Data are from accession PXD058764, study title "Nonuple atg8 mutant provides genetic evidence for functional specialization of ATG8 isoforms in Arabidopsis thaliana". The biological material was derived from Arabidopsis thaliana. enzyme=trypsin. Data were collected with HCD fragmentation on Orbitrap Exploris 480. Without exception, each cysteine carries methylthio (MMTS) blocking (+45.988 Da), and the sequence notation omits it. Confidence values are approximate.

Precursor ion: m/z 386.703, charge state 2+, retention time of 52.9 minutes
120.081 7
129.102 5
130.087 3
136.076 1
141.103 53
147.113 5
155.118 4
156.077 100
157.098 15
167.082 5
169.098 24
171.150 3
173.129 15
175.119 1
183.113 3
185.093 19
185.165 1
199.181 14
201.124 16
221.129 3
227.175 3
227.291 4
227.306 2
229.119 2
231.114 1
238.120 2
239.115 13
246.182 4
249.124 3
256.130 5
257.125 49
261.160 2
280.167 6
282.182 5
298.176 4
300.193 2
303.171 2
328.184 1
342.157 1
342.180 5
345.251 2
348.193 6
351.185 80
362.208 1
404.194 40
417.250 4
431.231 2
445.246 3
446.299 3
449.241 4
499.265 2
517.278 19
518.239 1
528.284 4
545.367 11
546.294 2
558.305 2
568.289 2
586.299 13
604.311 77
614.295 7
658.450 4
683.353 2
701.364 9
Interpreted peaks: 156.077 y1+ +H, 257.125 y2+ +T, 404.194 y3+ +F, 517.278 y4+ +I, 604.311 y5+ +S, 701.364 y6+ +P, 351.185 y6++, 169.098 b2+ +AP, 256.130 b3+ +S, 239.115 y2-H2O+, 499.265 y4-H2O+, 586.299 y5-H2O+, 683.353 y6-H2O+, 342.180 y6-H2O++, 238.120 b3-H2O+, 141.103 a2+, 157.098 internal PS-CO, 167.082 internal PS-H2O, 173.129 internal SI-CO, 183.113 internal SI-H2O, 185.093 internal PS, 201.124 internal SI, 221.129 internal FT-CO, 231.114 internal FT-H2O, 249.124 internal FT, 261.160 internal IF, 280.167 internal PSI-H2O, 298.176 internal PSI, 348.193 internal SIF, 362.208 internal IFT, 445.246 internal PSIF, 449.241 internal SIFT, 546.294 internal PSIFT, 120.081 imm. F
Proposed peptide: APSIFTH
Estimated confidence: secure
PTMs: none | Formula: C36H53N9O10 | Theoretical neutral mass: 771.3915 Da | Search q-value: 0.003 | From protein: Small ribosomal subunit protein eS1z (RPS3AA, Q9CAV0) | Protein positions: 34-40 | Precursor neutral mass: 771.391 Da | Cleavage: one end was not made by the enzyme | Residues whose order the peaks leave open: none